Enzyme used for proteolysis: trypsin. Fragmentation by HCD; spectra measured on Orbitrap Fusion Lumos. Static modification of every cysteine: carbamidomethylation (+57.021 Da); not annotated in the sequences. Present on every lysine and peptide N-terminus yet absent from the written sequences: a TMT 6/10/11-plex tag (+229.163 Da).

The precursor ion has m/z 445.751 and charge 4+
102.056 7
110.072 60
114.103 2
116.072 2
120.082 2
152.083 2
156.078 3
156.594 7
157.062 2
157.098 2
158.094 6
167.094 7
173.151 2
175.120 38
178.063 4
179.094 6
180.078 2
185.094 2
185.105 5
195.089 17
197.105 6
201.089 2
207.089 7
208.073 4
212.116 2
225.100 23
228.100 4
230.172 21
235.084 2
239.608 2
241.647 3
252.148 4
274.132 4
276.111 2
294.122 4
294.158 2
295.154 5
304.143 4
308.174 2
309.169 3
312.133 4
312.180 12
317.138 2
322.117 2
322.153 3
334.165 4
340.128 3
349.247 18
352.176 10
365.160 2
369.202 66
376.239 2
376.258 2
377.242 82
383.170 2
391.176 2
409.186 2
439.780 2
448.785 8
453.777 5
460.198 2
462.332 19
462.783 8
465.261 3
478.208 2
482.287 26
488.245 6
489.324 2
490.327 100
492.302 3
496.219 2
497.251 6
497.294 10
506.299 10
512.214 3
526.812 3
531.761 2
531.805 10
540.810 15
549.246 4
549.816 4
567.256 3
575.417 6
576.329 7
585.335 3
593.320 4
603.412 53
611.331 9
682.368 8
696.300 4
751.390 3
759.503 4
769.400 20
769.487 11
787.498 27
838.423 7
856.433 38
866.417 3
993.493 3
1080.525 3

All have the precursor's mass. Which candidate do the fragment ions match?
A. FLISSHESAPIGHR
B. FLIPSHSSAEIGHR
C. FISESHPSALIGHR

B
Matches (b and y ions) = 10 for A, 22 for B and 10 for C.

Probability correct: 99%
Fragment ions: immonium E 102.056; immonium H 110.072; immonium F 120.082; y_2++ 156.594; PS-CO internal 157.098; y_1-NH3+ 158.094; GH-CO internal 167.094; y_1+ 175.120; PS internal 185.094; y_3++ 185.105; GH internal 195.089; SH-CO internal 197.105; AE internal 201.089; SH-H2O internal 207.089; SH internal 225.100; whole tag 230.172; y_4++ 241.647; SHS-H2O internal 294.122; y_2-NH3+ 295.154; PSH-H2O internal 304.143; IGH internal 308.174; SHS internal 312.133; y_2+ 312.180; PSH internal 322.153; a_1+ 349.247; y_3-NH3+ 352.176; y_3+ 369.202; b_1+ 377.242; HSSA internal 383.170; PSHS internal 409.186; b_6-H2O++ 453.777; a_2+ 462.332; b_6++ 462.783; y_4-NH3+ 465.261; y_4+ 482.287; y_9-H2O++ 488.245; b_2+ 490.327; PSHSS internal 496.219; y_9++ 497.251; b_7-H2O++ 497.294; b_7++ 506.299; y_10-H2O++ 531.761; b_8-H2O++ 540.810; b_8++ 549.816; PSHSSA internal 567.256; a_3+ 575.417; b_9-H2O++ 576.329; b_9++ 585.335; y_5-H2O+ 593.320; b_3+ 603.412; y_5+ 611.331; y_6+ 682.368; y_7-H2O+ 751.390; a_5+ 759.503; y_7+ 769.400; b_5-H2O+ 769.487; b_5+ 787.498; y_8-H2O+ 838.423; y_8+ 856.433; y_9+ 993.493; y_10+ 1080.525